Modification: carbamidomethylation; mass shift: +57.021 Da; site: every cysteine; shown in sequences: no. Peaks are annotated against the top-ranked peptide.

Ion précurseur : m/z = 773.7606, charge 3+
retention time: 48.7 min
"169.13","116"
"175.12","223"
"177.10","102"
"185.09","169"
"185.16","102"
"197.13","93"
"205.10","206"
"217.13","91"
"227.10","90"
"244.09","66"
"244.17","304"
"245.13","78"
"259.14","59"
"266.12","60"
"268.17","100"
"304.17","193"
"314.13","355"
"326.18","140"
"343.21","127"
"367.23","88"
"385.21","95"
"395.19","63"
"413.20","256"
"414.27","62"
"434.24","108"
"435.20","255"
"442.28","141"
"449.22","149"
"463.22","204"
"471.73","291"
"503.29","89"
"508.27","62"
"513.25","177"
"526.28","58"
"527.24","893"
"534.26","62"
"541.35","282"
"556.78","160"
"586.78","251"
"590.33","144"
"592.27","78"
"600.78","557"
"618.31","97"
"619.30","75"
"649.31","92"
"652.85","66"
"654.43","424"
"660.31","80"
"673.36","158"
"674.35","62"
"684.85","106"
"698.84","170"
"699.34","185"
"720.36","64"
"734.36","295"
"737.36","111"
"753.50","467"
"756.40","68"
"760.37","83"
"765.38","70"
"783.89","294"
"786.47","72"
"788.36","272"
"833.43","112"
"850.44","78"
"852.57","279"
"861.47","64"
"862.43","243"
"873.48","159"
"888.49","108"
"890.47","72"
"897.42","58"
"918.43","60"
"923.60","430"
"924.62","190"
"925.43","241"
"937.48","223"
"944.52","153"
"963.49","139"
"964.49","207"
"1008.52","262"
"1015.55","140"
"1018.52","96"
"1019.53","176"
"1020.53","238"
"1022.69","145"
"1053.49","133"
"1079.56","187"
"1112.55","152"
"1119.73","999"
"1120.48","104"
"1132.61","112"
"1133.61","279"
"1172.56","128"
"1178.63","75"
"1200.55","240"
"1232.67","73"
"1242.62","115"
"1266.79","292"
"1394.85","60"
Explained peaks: {"175.12": "y1 +R", "343.21": "y3 +PA", "442.28": "y4 +V", "541.35": "y5 +V", "654.43": "y6 +L", "753.50": "y7 +V", "852.57": "y8 +V", "923.60": "y9 +A", "1119.73": "y11 +PV", "1266.79": "y12 +F", "1394.85": "y13 +Q", "435.20": "b3 +YRD", "660.31": "b5 +PQ", "788.36": "b6 +Q", "925.43": "b7 +H", "463.22": "b7 2+", "1053.49": "b8 +Q", "527.24": "b8 2+", "1200.55": "b9 +F", "600.78": "b9 2+", "649.31": "b10 2+ +P", "698.84": "b11 2+ +V", "734.36": "b12 2+ +A", "783.89": "b13 2+ +V", "833.43": "b14 2+ +V", "592.27": "b9-NH3 2+", "1172.56": "a9", "169.13": "internal PV-CO", "197.13": "internal PV", "217.13": "internal FP-CO", "245.13": "internal FP", "266.12": "internal QH", "268.17": "internal PVA", "367.23": "internal PVAV", "699.34": "b11 2+ M+1"}
Sequence: YRDPQQHQFPVAVVLVVPAR
How sure: 0.99
Modifications: none; Molecular formula: C107H167N31O27; Calculated mass: 2318.2648 Da; Error: -2.1 ppm; Bonds covered: 15 of 19; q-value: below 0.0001; Protein's organism: Frankia alni; Precursor neutral mass: 2318.260 Da; Order not fixed by the main ion series: Y1-D3, P4-Q5, P18-A19
Probable co-eluting peptide: SPEVIMDSATVGIPK [z=2] - b2 185.09, y2 244.17, b3 314.13, b4 413.20, y4 414.27, y10 1018.52

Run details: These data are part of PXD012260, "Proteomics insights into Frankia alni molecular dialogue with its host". Sample origin: Frankia alni ACN14a. Proteomic profiling of the nitrogen-fixing actinobacterium Frankia alni ACN14a to define proteins involved in its molecular dialogue with its actinorhizal plant host. Protein cleavage by trypsin. Instrument for these spectra: Q Exactive.